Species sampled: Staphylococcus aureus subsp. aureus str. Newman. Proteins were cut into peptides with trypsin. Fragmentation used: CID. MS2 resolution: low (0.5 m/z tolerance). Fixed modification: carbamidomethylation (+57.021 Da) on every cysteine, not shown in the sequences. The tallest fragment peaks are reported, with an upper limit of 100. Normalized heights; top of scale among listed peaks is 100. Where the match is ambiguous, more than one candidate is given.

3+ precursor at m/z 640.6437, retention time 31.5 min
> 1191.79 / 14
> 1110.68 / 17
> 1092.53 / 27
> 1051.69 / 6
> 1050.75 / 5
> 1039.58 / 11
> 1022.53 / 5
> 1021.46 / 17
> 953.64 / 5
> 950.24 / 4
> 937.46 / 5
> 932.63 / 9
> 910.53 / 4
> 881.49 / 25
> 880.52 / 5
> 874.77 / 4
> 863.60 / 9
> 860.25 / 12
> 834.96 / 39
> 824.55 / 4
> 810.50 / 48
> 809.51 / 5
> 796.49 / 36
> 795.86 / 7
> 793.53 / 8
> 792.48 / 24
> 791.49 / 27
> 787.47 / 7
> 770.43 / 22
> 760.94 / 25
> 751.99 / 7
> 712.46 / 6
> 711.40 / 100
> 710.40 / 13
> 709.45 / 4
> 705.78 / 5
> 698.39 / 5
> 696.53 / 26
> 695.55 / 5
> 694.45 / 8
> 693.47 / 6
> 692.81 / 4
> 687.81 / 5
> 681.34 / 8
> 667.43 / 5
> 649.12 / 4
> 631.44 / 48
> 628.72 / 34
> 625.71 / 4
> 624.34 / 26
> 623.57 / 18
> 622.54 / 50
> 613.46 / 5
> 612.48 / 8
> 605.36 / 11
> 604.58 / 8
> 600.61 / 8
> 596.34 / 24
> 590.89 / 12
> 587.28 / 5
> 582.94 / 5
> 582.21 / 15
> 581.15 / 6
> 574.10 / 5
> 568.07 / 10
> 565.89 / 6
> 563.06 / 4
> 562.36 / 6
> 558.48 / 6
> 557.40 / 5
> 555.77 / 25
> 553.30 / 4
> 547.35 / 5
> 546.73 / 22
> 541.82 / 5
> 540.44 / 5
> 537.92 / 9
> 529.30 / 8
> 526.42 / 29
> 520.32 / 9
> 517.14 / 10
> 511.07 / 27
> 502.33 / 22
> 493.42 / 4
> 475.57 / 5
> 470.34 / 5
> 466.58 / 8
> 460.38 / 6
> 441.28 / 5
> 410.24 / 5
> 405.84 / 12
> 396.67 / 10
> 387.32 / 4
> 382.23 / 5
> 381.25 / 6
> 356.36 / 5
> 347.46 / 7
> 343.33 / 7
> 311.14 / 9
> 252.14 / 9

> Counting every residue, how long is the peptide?
Its length is 18 residues.

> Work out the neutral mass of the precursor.
M = (m/z − 1.00728) × 3 = 1918.909 Da.

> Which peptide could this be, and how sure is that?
{"EAQAETDK[Label:13C(6)15N(2)]SAAVSNEEPK[Label:13C(6)15N(2)]": "99%"}

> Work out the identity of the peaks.
- 711.40: y(6)+
- 810.50: y(7)+
- 834.96: b(16)++
- 796.49: y(15)++
- 1092.53: b(11)-H2O+
- 624.34: y(5)+
- 696.53: y(13)++
- 760.94: y(14)++
- 881.49: y(8)+ or b(8)+
- 555.77: b(11)++
- 596.34: b(12)-H2O++
- 770.43: b(15)++
- 1110.68: b(11)+
- 405.84: y(7)++
- 1039.58: y(10)+ or b(10)+
- 605.36: b(12)++
- 252.14: y(2)+
- 311.14: b(3)-H2O+
- 520.32: y(10)++ or b(10)++
- 529.30: b(5)+
- 712.46: y(6)+ 13C
- 693.47: y(6)-H2O+
- 381.25: y(3)+

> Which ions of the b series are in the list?
b5, b11, b12, b15 and b16.

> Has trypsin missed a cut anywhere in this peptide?
No, none.

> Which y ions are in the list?
y2, y3, y5, y6, y7, y13, y14 and y15.